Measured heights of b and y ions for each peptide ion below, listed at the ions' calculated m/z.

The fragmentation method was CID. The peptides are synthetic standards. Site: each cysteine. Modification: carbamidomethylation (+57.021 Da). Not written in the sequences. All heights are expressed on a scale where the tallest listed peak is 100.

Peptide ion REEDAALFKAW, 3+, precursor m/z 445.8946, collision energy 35
205.097 59 y1
208.100 1 b3^2
265.614 1 b4^2
276.134 13 y2
276.152 13 y4^2
286.151 3 b2
301.132 5 b5^2
332.694 47 y5^2
336.651 31 b6^2
368.213 19 y6^2
393.193 49 b7^2
403.732 5 y7^2
404.229 9 y3
415.194 4 b3
461.245 1 y8^2
466.727 7 b8^2
525.766 1 y9^2
530.221 9 b4
551.298 100 y4
566.293 8 b10^2
590.288 2 y10^2
601.258 36 b5
664.382 30 y5
672.295 64 b6
735.419 3 y6
785.379 5 b7
932.447 1 b8

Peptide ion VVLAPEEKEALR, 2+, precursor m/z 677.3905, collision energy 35
199.144 3 b2
288.203 2 y2
312.228 16 b3
359.240 5 y3
373.214 2 y6^2
383.265 9 b4
433.753 2 b8^2
437.735 1 y7^2
480.318 3 b5
486.261 33 y8^2
488.283 4 y4
498.274 2 b9^2
521.780 23 y9^2
533.793 2 b10^2
578.322 2 y10^2
590.335 2 b11^2
609.361 2 b6
616.378 8 y5
627.856 6 y11^2
738.403 2 b7
745.420 4 y6
866.498 2 b8
874.463 5 y7
971.516 100 y8
995.541 4 b9
1042.553 13 y9
1066.578 3 b10
1155.637 15 y10
1179.662 9 b11

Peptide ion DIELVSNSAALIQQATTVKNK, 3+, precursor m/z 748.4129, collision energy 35
229.118 2 b2
261.156 1 y2
295.187 1 y5^2
358.161 5 b3
381.229 1 y7^2
389.251 1 y3
445.259 1 y8^2
471.245 6 b4
488.319 1 y4
509.288 1 y9^2
570.313 7 b5
589.367 1 y5
622.372 1 y11^2
657.345 3 b6
690.414 3 y6
693.409 2 y13^2
736.925 5 y14^2
761.452 1 y7
771.388 1 b7
793.947 9 y15^2
837.463 25 y16^2
858.420 1 b8
886.997 33 y17^2
889.510 1 y8
929.457 1 b9
943.539 100 y18^2
992.042 5 b19^2
1000.495 74 b10
1008.060 28 y19^2
1017.569 1 y9
1049.063 8 b20^2
1064.602 1 y20^2
1113.579 1 b11
1130.653 1 y10
1226.663 1 b12
1243.737 1 y11
1314.774 1 y12
1354.721 1 b13
1553.817 1 b15
1673.918 1 y16

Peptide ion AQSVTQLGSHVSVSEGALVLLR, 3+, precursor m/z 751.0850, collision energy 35
287.135 3 b3
288.203 22 y2
342.742 2 y6^2
371.253 1 y7^2
386.203 1 b4
401.287 36 y3
479.290 4 y9^2
487.251 4 b5
500.355 68 y4
505.257 10 b10^2
528.824 7 y10^2
554.791 6 b11^2
572.340 3 y11^2
598.307 22 b12^2
613.440 40 y5
615.310 8 b6
621.874 11 y12^2
647.841 16 b13^2
684.477 22 y6
690.404 7 y13^2
691.357 16 b14^2
728.394 20 b7
733.920 40 y14^2
741.498 100 y7
762.431 3 y15^2
784.389 18 b16^2
785.415 6 b8
818.973 11 y16^2
819.908 34 b17^2
870.541 29 y8
872.447 1 b9
876.450 54 b18^2
883.002 8 y17^2
925.984 82 b19^2
933.526 29 y18^2
957.573 54 y9
982.526 96 b20^2
983.060 96 y19^2
1009.506 4 b10
1026.576 71 y20^2
1039.068 42 b21^2
1056.641 9 y10
1090.605 2 y21^2
1108.575 5 b11
1143.673 8 y11
1195.607 5 b12
1242.742 4 y12
1294.675 6 b13
1381.707 1 b14
1567.771 1 b16

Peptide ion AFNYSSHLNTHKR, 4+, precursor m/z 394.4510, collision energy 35
147.429 1 y3^3
152.111 1 y2^2
175.119 2 y1
181.112 1 y4^3
219.113 14 b2
219.126 14 y5^3
220.640 2 y3^2
302.507 1 y7^3
303.214 2 y2
328.185 1 y5^2
331.518 1 y8^3
333.156 1 b3
360.528 2 y9^3
384.727 5 y6^2
404.175 1 b7^2
424.863 2 b11^3
440.273 5 y3
452.897 100 y11^3
453.257 100 y7^2
460.717 2 b8^2
467.562 1 b12^3
496.219 2 b4
496.773 5 y8^2
501.920 21 y12^3
540.289 17 y9^2
541.320 4 y4
568.262 2 b10^2
583.251 1 b5
621.821 2 y10^2
655.363 1 y5
678.842 1 y11^2
905.506 1 y7

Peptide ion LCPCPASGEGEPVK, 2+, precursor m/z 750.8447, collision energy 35
246.181 1 y2
274.122 10 b2
343.234 2 y3
358.185 1 y7^2
371.175 1 b3
437.219 1 y9^2
472.277 1 y4
529.298 2 y5
531.205 3 b4
565.761 1 y11^2
614.287 100 y12^2
628.258 1 b5
658.341 1 y6
694.303 9 y13^2
699.295 2 b6
715.362 3 y7
786.327 1 b7
802.394 2 y8
843.349 1 b8
873.431 1 y9
970.484 22 y10
972.391 2 b9
1029.413 1 b10
1130.515 1 y11
1158.455 2 b11
1227.567 58 y12
1354.577 1 b13

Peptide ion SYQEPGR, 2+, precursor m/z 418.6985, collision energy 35
175.119 3 y1
232.140 1 y2
251.103 39 b2
293.651 48 y5^2
329.193 33 y3
375.182 6 y6^2
379.161 15 b3
458.236 49 y4
508.204 18 b4
586.294 100 y5
605.257 1 b5
662.278 1 b6
749.358 1 y6

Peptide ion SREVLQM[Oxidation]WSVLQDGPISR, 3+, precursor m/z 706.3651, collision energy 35
236.629 1 b4^2
236.648 1 y4^2
244.140 4 b2
262.151 24 y2
322.672 1 y6^2
357.201 5 b6^2
373.183 2 b3
375.235 2 y3
386.701 7 y7^2
430.718 3 b7^2
443.243 18 y8^2
472.251 52 b4
472.288 52 y4
492.777 7 y9^2
523.758 10 b8^2
529.309 82 y5
536.293 7 y10^2
567.274 26 b9^2
585.336 13 b5
616.808 57 b10^2
629.333 9 y11^2
644.336 78 y6
673.350 77 b11^2
713.394 8 b6
737.380 82 b12^2
766.880 7 y13^2
772.395 96 y7
794.893 100 b13^2
823.404 61 b14^2
823.422 61 y14^2
860.429 8 b7
871.930 1 b15^2
885.479 42 y8
928.472 74 b16^2
937.477 6 y16^2
971.988 16 b17^2
984.547 14 y9
1015.528 1 y17^2
1046.509 7 b8
1071.579 7 y10
1133.541 8 b9
1232.609 21 b10
1257.659 2 y11
1345.693 6 b11
1645.800 1 b14
1645.837 1 y14

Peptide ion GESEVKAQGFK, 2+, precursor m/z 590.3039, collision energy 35
187.071 3 b2
274.103 3 b3
294.181 2 y2
339.700 1 y6^2
351.177 7 b7^2
351.203 7 y3
389.235 6 y7^2
403.146 4 b4
415.206 1 b8^2
453.756 3 y8^2
479.261 6 y4
497.272 100 y9^2
502.214 6 b5
517.251 1 b10^2
550.298 29 y5
561.793 2 y10^2
630.309 1 b6
678.393 30 y6
701.346 4 b7
777.462 24 y7
829.405 6 b8
886.427 4 b9
906.504 6 y8
993.536 10 y9
1033.495 7 b10

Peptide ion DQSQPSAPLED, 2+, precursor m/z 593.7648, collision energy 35
244.093 9 b2
263.087 2 y2
331.125 2 b3
376.171 1 y3
459.183 52 b4
473.224 66 y4
544.261 10 y5
556.236 3 b5
631.293 2 y6
643.268 7 b6
714.305 65 b7
728.346 100 y7
811.358 1 b8
856.405 1 y8
924.442 5 b9
943.437 1 y9
1053.485 2 b10
1071.495 1 y10

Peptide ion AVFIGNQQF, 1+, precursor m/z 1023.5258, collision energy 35
294.145 1 y2
318.181 2 b3
422.203 7 y3
431.265 4 b4
488.287 2 b5
536.246 7 y4
593.268 21 y5
602.330 9 b6
706.352 49 y6
730.388 37 b7
853.420 100 y7
858.447 64 b8
952.489 1 y8

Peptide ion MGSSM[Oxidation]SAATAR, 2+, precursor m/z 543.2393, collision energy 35
175.119 7 y1
189.069 8 b2
245.143 1 y5^2
246.156 15 y2
276.101 14 b3
288.659 1 y6^2
347.204 44 y3
362.176 9 y7^2
363.133 5 b4
405.692 13 y8^2
418.241 56 y4
449.208 48 y9^2
477.719 24 y10^2
489.278 36 y5
510.169 21 b5
576.310 100 y6
597.201 4 b6
668.238 9 b7
723.345 49 y7
739.275 9 b8
810.377 38 y8
840.323 5 b9
897.409 22 y9
911.360 5 b10
954.431 34 y10

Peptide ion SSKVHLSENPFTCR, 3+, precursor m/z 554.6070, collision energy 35
168.078 1 y2^2
175.071 3 b2
175.119 3 y1
270.150 1 b5^2
292.136 1 y4^2
303.166 1 b3
326.692 3 b6^2
335.150 4 y2
340.663 43 y5^2
370.208 5 b7^2
397.684 10 y6^2
402.235 4 b4
434.730 15 b8^2
436.197 32 y3
462.206 2 y7^2
491.751 49 b9^2
505.722 3 y8^2
539.294 19 b5
540.278 13 b10^2
562.264 2 y9^2
583.266 23 y4
613.812 7 b11^2
630.793 7 y10^2
652.378 10 b6
664.336 2 b12^2
680.318 100 y5
680.327 100 y11^2
739.410 4 b7
744.351 10 b13^2
744.375 10 y12^2
787.891 2 y13^2
794.361 16 y6
868.452 8 b8
923.404 5 y7
982.495 14 b9
1010.436 6 y8
1079.548 1 b10
1123.520 1 y9
1260.579 1 y10

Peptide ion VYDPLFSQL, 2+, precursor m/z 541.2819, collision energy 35
260.160 4 y2
263.139 3 b2
347.193 66 y3
378.166 13 b3
475.219 29 b4
494.261 20 y4
588.303 23 b5
607.345 1 y5
704.398 15 y6
735.371 100 b6
819.425 3 y7
822.403 6 b7
950.462 12 b8
982.488 1 y8